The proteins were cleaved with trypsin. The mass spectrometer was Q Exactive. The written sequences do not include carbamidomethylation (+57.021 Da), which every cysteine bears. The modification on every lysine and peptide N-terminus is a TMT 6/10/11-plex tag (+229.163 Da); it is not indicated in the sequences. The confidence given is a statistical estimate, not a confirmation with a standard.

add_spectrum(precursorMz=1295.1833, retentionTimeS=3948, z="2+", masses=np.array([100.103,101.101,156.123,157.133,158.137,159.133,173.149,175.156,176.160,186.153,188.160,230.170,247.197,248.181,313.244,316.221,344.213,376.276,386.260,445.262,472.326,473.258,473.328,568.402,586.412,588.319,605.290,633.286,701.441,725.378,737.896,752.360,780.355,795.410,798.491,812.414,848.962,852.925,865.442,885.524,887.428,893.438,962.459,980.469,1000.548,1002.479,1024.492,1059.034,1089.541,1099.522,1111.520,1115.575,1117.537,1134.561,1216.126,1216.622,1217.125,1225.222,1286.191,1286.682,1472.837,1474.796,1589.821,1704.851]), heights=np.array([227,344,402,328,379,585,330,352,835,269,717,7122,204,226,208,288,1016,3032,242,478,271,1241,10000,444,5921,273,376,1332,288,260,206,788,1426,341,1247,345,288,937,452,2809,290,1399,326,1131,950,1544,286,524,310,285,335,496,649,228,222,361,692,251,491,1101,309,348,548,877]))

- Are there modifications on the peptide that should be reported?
  No, none to report.

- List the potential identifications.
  {"NECFLSHKDDSPDLPK": "firm"}

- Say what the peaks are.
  {"376.276": "y1 +K", "473.328": "y2 +P", "586.412": "y3 +L", "701.441": "y4 +D", "798.491": "y5 +P", "885.524": "y6 +S", "1000.548": "y7 +D", "1115.575": "y8 +D", "1472.837": "y9 +K", "848.962": "y11(2+) +SH", "344.213": "b1 +N", "473.258": "b2 +E", "633.286": "b3 +C", "780.355": "b4 +F", "893.438": "b5 +L", "980.469": "b6 +S", "1117.537": "b7 +H", "1474.796": "b8 +K", "737.896": "b8(2+)", "1589.821": "b9 +D", "795.410": "b9(2+)", "1704.851": "b10 +D", "852.925": "b10(2+)", "1002.479": "b13(2+) +SPD", "568.402": "y3-H2O", "962.459": "b6-H2O", "1099.522": "b7-H2O", "887.428": "b11-H2O(2+)", "316.221": "a1", "445.262": "a2", "605.290": "a3", "752.360": "a4", "865.442": "a5", "1089.541": "a7", "1286.191": "parent-H2O(2+)", "1286.682": "parent-NH3(2+)", "588.319": "internal KDD", "725.378": "internal HKDD", "230.170": "cleaved tag"}

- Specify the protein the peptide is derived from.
  Albumin (ALB, P02769), residues 123 to 138.

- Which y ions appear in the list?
  y1, y2, y3, y4, y5, y6, y7, y8, y9 and y11.

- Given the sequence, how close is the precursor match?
  With a calculated m/z of 1295.1829, the error comes to +0.3 ppm.